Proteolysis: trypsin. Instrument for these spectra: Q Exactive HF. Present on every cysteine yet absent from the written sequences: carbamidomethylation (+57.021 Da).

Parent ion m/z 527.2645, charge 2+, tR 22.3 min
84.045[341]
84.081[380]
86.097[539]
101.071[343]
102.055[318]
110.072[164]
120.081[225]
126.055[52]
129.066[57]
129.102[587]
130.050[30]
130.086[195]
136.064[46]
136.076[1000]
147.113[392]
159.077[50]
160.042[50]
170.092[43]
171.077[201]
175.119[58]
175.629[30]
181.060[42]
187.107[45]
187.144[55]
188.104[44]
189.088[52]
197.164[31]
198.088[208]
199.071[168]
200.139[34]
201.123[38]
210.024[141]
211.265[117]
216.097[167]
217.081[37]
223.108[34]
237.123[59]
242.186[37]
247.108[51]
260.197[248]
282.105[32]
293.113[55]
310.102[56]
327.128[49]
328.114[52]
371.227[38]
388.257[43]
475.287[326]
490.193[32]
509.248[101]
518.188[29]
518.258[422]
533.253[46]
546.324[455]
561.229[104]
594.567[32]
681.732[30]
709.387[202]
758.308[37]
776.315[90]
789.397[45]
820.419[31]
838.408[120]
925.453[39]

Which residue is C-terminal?
It is lysine (K).

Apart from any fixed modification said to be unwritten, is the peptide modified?
No reportable modification.

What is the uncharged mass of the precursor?
Taking the proton mass 1.00728 off the m/z and then multiplying by 2 gives 1052.514 Da.

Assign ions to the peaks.
147.113,y1+
260.197,y2+
388.257,y3+
475.287,y4+
546.324,y5+
709.387,y6+
216.097,b2+
129.102,y1-H2O+
130.086,y1-NH3+
242.186,y2-H2O+
371.227,y3-NH3+
820.419,y7-H2O+
198.088,b2-H2O+
199.071,b2-NH3+
327.128,b3-H2O+
328.114,b3-NH3+
490.193,b4-H2O+
561.229,b5-H2O+
776.315,b7-H2O+
101.071,a1+
188.104,a2+
518.258,parent-H2O++
159.077,AS internal
189.088,SE-CO internal
217.081,SE internal
293.113,EY internal
84.045,E-H2O immonium
84.081,K-NH3 immonium
86.097,L/I immonium
102.055,E immonium
136.076,Y immonium

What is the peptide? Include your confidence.
QSEYASQLK (prob. 0.99)

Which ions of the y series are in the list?
y1, y2, y3, y4, y5 and y6.

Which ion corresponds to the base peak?
m/z 136.076 is assigned as Y immonium, that is, the immonium ion of tyrosine.